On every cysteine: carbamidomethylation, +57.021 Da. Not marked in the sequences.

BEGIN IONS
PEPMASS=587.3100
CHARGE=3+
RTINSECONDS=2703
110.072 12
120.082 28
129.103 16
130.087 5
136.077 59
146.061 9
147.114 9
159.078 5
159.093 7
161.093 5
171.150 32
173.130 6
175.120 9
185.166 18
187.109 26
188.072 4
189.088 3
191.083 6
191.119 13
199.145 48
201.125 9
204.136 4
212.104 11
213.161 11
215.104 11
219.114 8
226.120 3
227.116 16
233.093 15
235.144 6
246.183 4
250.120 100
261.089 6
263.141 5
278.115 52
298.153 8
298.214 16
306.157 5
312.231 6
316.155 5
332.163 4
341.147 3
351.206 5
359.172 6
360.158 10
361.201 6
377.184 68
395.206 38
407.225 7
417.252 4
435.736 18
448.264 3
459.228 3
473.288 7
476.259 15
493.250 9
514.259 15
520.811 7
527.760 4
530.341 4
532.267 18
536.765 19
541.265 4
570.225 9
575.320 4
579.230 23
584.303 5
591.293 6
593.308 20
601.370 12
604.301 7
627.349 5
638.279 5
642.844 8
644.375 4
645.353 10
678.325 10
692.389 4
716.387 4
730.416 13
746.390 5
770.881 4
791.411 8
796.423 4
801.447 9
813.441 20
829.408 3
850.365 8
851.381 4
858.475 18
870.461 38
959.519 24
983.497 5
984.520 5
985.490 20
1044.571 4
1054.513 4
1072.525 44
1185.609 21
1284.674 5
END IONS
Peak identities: 110.07 (H immonium), 136.08 (Y immonium), 171.15 (int VV-CO), 173.13 (int LS-CO), 185.17 (int VL-CO), 199.15 (int VV), 201.13 (int LS), 213.16 (int VL), 226.12 (int GPA), 227.12 (y2), 235.14 (int YV-CO), 250.12 (a2), 261.09 (b2-NH3), 263.14 (int YV), 278.12 (b2), 298.15 (y3), 298.21 (int VVV), 306.16 (int HPA), 312.23 (int VVL), 316.16 (int LSD), 341.15 (int DGPA), 359.17 (b3-H2O), 360.16 (b3-NH3), 377.18 (b3), 395.21 (y4), 407.23 (y8^2+), 435.74 (y9^2+), 459.23 (b4-NH3), 493.25 (y10^2+), 527.76 (y11-H2O^2+), 532.27 (y5), 536.77 (y11^2+), 575.32 (b5), 584.30 (y12-H2O^2+), 593.31 (y12^2+), 642.84 (y13^2+), 645.35 (y6), 716.39 (y7), 813.44 (y8), 870.46 (y9), 985.49 (y10), 1054.51 (y11-H2O), 1072.53 (y11), 1185.61 (y12), 1284.67 (y13)
Best match: NYVVVLSDGPALHPAHA
ID confidence: 0.99
PTMs: none
Molecular formula: C80H122N22O23
Calculated monoisotopic mass: 1758.9053 Da
Species: Homo sapiens
Measured neutral mass: 1758.908 Da

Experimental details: The origin of the sample is Homo sapiens. The fragmentation method was HCD.